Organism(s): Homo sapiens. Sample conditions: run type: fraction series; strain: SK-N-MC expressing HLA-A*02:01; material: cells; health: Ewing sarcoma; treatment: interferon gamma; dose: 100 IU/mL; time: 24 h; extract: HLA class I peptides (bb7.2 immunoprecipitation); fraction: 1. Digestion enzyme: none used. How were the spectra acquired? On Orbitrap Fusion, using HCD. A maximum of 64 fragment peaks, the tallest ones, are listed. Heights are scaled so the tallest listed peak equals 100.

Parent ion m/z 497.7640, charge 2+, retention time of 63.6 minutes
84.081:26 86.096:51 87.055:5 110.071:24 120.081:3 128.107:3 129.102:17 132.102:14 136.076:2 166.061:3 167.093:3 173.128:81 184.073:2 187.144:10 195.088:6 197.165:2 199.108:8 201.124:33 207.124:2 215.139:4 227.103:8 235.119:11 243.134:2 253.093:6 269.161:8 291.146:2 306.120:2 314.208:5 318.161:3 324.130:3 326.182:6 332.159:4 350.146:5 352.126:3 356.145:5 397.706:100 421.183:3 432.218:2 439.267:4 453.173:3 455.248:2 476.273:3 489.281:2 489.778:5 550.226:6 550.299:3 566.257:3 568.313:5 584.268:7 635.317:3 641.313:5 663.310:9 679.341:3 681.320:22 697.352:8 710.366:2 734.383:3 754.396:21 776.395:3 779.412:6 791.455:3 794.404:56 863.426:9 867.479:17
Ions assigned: 132.102 (y1), 269.161 (y2), 326.182 (y3), 439.267 (y4), 568.313 (y5), 697.352 (y6), 794.404 (y7), 397.706 (y7++), 201.124 (b2), 863.426 (b8), 432.218 (b8++), 550.299 (y5-H2O), 679.341 (y6-H2O), 776.395 (y7-H2O), 173.128 (a2), 167.093 (int(GH-CO)), 195.088 (int(GH)), 199.108 (int(PE-CO)), 215.139 (int(EI-CO)), 227.103 (int(PE)), 243.134 (int(EI)), 356.145 (int(PEE)), 663.310 (int(PEEIGH)), 86.096 (imm(L/I)), 110.071 (imm(H))
Possible peptides:
1. SLPEEIGHL (99%)
Elemental formula: C44H71N11O15 | Precursor error: +0.3 ppm | Cleavages seen: 7 of 8 | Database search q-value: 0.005 | Protein: DISP complex protein LRCH3 (LRCH3, Q96II8) | Position in protein: 164-172 | Taxon: Homo sapiens | Measured neutral mass: 993.513 Da | Order not shown by the fragments: S1-L2
Probable co-eluting peptide: SLLPHDAEL [z=2] - 314.208 (b3), 584.268 (y5), 681.320 (y6), 734.383 (b7)